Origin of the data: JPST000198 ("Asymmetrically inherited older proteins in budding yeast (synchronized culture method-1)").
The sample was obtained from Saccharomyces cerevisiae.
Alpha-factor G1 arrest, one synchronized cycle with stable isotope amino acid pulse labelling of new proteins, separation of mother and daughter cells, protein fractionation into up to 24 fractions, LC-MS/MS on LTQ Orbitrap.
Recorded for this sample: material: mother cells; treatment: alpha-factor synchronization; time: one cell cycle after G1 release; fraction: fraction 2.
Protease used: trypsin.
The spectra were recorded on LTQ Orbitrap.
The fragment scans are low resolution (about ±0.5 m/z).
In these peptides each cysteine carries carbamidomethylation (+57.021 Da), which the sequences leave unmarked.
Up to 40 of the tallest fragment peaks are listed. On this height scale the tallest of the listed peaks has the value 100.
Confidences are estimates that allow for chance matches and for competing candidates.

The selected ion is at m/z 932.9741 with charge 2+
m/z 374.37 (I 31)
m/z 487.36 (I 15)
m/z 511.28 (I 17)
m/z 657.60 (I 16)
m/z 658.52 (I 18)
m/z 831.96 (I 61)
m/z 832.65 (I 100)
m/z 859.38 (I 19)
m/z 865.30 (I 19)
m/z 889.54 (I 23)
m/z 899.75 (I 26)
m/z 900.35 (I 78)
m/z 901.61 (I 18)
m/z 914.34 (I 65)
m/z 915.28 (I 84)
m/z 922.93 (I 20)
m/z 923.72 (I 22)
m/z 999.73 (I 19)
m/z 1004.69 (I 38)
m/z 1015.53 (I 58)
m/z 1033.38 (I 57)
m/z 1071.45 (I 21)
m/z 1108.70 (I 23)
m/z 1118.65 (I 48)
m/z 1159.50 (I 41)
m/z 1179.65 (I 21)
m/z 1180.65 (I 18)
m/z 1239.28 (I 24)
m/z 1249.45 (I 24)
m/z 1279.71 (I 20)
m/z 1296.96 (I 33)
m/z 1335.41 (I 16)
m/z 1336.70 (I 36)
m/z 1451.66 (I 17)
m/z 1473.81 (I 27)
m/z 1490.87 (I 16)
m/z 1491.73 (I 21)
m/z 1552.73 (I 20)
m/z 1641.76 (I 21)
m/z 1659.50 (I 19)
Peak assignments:
511.28 → b5-H2O
832.65 → y7
900.35 → b9-H2O
1004.69 → y9
1015.53 → b10-H2O
1033.38 → b10
1118.65 → y10
1249.45 → y11
1336.70 → y12
1451.66 → y13
1552.73 → y14
Suggested sequence: QAITDSMNGDPELINIK(+6) 0.90
Mods: a heavy SILAC label on K17
Formula: C72[13C]6H131N21O29S
Calculated monoisotopic mass: 1863.9344 Da
Source protein: Mannosyltransferase KTR6 (KTR6, P54070)
Protein positions: 171-187
Observed mass: 1863.934 Da
Order taken from the database: Q1-I3, G9-D10, P11-K17